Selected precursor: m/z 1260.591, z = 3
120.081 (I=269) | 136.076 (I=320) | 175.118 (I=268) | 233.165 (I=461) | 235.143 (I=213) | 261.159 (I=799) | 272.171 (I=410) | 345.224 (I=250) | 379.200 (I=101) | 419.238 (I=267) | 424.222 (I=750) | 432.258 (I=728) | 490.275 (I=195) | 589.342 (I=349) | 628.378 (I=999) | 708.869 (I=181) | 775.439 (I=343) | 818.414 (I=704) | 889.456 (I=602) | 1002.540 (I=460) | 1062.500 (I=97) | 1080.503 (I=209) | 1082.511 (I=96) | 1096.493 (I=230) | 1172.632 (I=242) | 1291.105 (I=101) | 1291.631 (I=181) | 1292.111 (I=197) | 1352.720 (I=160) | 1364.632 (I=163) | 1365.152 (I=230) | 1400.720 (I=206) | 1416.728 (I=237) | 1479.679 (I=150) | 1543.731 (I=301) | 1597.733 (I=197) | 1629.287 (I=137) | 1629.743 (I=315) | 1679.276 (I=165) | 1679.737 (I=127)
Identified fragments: y1+ +R (175.118); y2+ +P (272.171); y3+ +F (419.238); y4+ +A (490.275); y5+ +V (589.342); y8+ +GGD (818.414); y9+ +A (889.456); y10+ +L (1002.540); y12+ +GL (1172.632); y14+ +PM (1400.720); b12+ (1543.731); internal-LFY (424.222); Imm-F (120.081); Imm-Y (136.076)
First choice: (carb)-HDGVHFERLFYVGDGANDFC(cam)PMGLLAGGDVAFPR
Assignment confidence: very likely
Modified residues: carbamylation on the N-terminus and carbamidomethylation on C20
Calculated monoisotopic mass: 3778.7409 Da
Intensity explained: 43%
Protein's organism: Homo sapiens
Order taken from the database: H1-V12, G13-C20, P21-M22, G23-L24, G27-D29

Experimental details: The sample was sourced from Homo sapiens. Fragmentation used: HCD.